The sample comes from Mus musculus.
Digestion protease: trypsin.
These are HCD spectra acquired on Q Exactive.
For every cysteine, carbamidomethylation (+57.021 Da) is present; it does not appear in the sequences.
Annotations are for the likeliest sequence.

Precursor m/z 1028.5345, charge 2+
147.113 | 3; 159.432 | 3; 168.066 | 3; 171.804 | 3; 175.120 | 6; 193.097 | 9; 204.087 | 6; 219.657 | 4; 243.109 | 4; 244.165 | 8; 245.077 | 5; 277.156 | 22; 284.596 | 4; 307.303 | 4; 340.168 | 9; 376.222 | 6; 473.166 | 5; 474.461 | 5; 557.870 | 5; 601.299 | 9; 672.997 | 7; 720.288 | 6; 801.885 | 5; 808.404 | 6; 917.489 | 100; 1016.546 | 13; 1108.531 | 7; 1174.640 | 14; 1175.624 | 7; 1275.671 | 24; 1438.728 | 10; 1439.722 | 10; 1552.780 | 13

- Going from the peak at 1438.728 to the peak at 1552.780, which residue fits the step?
  Subtraction gives 114.052, which matches the residue mass of asparagine (N) (114.043).

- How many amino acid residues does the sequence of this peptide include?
  18 amino acid residues.

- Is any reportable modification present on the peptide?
  No modification to report.

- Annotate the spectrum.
  y1 +R 175.12
y8 917.49
y9 +V 1016.55
y11 +SA 1174.64
y12 +T 1275.67
y13 +Y 1438.73
y14 +N 1552.78
b2 +LY 277.16
b3 +V 376.22
b5-NH3 601.30
internal-QN 243.11
y13 isotope 1439.72

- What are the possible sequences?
  LYVQNYTSAVPGTCLTIR (high)

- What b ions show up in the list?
  b2 and b3.

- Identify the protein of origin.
  Sorting nexin-27 (Snx27, Q3UHD6), residues 339 to 356.

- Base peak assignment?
  What appears at m/z 917.489 is y8, namely the last 8 residues (PGTCLTIR), charge 1+.